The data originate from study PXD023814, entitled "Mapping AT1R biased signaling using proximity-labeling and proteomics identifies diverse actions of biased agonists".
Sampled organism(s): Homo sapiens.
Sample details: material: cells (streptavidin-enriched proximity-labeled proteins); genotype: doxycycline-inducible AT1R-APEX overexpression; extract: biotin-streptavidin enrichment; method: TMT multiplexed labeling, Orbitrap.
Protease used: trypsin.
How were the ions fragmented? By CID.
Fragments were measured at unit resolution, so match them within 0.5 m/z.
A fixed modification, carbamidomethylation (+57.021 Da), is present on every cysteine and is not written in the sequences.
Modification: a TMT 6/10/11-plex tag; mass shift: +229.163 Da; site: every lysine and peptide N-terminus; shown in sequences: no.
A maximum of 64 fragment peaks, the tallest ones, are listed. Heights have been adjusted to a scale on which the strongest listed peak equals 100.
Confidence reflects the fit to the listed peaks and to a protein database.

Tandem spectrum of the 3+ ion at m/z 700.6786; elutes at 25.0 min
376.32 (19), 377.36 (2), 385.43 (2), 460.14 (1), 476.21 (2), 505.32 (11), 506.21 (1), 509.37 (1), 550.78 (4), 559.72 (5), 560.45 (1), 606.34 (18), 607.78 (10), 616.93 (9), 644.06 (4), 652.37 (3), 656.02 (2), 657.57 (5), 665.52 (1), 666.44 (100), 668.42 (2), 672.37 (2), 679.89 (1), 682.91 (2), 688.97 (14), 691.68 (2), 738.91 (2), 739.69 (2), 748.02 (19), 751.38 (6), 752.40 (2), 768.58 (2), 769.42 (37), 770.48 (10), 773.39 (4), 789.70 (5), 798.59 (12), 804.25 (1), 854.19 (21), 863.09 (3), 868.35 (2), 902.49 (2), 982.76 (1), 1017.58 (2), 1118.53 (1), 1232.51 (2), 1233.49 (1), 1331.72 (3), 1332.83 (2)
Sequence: MDPAEEDTNVYTEK
Estimated confidence: very high, 99%
Formula: C84[13C]8H144N18[15N]2O33S; Calculated mass: 2099.0134 Da; Observed mass: 2099.014 Da; Stretches of unproven order: M1-D2, P3-E5
Labelled peaks: 376.32 = y1; 505.32 = y2; 606.34 = y3; 769.42 = y4; 476.21 = b2; 773.39 = b5; 902.49 = b6; 1017.58 = b7; 1118.53 = b8; 559.72 = b8(2+); 1232.51 = b9; 616.93 = b9(2+); 1331.72 = b10; 666.44 = b10(2+); 748.02 = b11(2+); 798.59 = b12(2+); 863.09 = b13(2+); 751.38 = y4-H2O; 550.78 = b8-H2O(2+); 607.78 = b9-H2O(2+); 854.19 = b13-H2O(2+); 377.36 = y1+i; 506.21 = y2+i; 770.48 = y4+i; 1233.49 = b9+i; 1332.83 = b10+i